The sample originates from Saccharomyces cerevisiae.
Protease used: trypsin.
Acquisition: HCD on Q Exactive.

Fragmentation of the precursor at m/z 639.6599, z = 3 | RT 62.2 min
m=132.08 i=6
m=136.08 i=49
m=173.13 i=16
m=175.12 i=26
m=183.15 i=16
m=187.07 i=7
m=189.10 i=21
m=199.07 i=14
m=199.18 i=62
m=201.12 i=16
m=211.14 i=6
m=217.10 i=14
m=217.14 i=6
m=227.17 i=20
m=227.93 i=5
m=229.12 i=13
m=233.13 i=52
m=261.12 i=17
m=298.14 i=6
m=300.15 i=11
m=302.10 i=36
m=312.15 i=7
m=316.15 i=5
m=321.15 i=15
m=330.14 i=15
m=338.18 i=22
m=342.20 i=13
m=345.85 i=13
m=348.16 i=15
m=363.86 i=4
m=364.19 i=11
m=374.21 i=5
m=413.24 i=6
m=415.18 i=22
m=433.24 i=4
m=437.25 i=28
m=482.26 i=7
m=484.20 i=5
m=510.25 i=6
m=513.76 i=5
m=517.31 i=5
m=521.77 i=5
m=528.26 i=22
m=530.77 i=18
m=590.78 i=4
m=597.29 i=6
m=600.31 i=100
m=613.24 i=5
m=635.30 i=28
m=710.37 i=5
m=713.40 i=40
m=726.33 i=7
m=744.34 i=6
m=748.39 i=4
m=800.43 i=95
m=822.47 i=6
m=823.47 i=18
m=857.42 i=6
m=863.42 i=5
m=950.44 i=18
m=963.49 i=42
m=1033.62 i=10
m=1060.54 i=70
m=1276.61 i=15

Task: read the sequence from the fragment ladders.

Precursor m/z 639.6599 at 3+ works out to 1915.958 Da neutral mass.

With water plus a proton (19.018) as the starting point, the y ladder from the C-terminus reads:
y1 175.12: +156.10 = R
y2 338.18: +163.06 = Y
y3 437.25: +99.07 = V
y4 600.31: +163.06 = Y
y5 713.40: +113.09 = L/I
y6 800.43: +87.03 = S
y7 963.49: +163.06 = Y
y8 1060.54: +97.05 = P
y10 1276.61: +216.07 = perhaps D + T, or E + S (order unknown)
The whole peptide (MH+) lies 640.36 above the last y ion, matching residues not identified by this step

Take a proton (1.007) as the start and read the b series from the N-terminus:
b2 227.17: +226.16 = a mass that would fit L/I + L/I
b3 342.20: +115.03 = D
b4 413.24: +71.04 = A
b5 528.26: +115.02 = D
b? 857.42: +329.16 = residues not identified by this step

From b 528.26, y 1276.61 and the neutral mass: 113.10 = L/I

The steps fix [226.16]DADL[216.07]PYSLYVYR, where a mass stands for residues that they leave open. Each L may be isoleucine.

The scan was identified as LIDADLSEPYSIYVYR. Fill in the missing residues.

LI accounts for the 226.16 gap (calc. 226.168).
SE accounts for the 216.07 gap (calc. 216.075).
The whole peptide comes to 1915.957 Da, against 1915.958 measured.

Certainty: secure
Identified fragments: 600.31 is y4, 800.43 is y6, 1060.54 is y8, 199.18 is a2, 233.13 is int PY-CO, 136.08 is Y immonium, 963.49 is y7, 713.40 is y5, 302.10 is int DAD, 437.25 is y3, 175.12 is y1, 528.26 is b5, 415.18 is int IDAD, 338.18 is y2, 227.17 is b2, 530.77 is y8²⁺, 261.12 is int PY, 173.13 is int LS-CO, 201.12 is int LS, 348.16 is int PYS, 321.15 is y2-NH3, 1276.61 is y10, 330.14 is int PYS-H2O, 229.12 is int ID, 342.20 is b3, 364.19 is int YSI, 300.15 is int IDA, 187.07 is int DA, 510.25 is b5-H2O, 413.24 is b4, 857.42 is b8, 298.14 is int DLS-H2O, 710.37 is b7-H2O, 521.77 is y8-H2O²⁺, 316.15 is int DLS